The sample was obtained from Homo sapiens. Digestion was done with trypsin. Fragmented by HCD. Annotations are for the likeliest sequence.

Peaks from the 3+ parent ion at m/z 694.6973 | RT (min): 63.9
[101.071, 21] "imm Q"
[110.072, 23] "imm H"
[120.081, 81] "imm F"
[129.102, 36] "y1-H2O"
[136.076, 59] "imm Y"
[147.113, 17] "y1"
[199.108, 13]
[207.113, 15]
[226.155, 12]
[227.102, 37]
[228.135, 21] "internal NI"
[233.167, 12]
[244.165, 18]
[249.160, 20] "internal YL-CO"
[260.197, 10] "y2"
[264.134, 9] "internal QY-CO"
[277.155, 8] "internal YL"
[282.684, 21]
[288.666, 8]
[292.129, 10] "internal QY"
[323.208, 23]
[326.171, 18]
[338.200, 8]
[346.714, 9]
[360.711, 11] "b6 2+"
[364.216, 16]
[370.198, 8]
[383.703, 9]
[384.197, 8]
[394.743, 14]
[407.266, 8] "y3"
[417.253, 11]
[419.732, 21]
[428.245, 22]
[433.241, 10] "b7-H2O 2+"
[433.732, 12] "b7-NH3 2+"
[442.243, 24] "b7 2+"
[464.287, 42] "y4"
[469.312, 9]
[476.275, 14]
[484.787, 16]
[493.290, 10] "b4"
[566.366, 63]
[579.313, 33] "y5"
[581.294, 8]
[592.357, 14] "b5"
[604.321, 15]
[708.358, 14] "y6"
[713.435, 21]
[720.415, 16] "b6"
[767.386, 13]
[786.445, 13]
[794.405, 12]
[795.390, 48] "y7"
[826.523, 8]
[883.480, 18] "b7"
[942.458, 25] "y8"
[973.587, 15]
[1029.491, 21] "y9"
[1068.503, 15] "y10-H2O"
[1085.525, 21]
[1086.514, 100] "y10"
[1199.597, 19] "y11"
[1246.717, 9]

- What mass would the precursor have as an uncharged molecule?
  2081.070 Da, which is the difference m/z − 1.00728 multiplied by 3.

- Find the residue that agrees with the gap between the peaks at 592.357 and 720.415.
  The gap amounts to 128.058; the matching residue is glutamine (Q) at residue mass 128.059.

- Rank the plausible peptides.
  HKNIVQYLGSFSEN(+0.98)GFIK (0.99)

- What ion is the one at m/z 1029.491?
  The identity of the m/z 1029.491 peak is y9: the last 9 residues (SFSENGFIK), charge 1+.

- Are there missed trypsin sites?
  The number of missed sites is 1: after K2.

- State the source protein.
  Mitogen-activated protein kinase kinase kinase 5 (MAP3K5, Q99683), residues 734 to 751.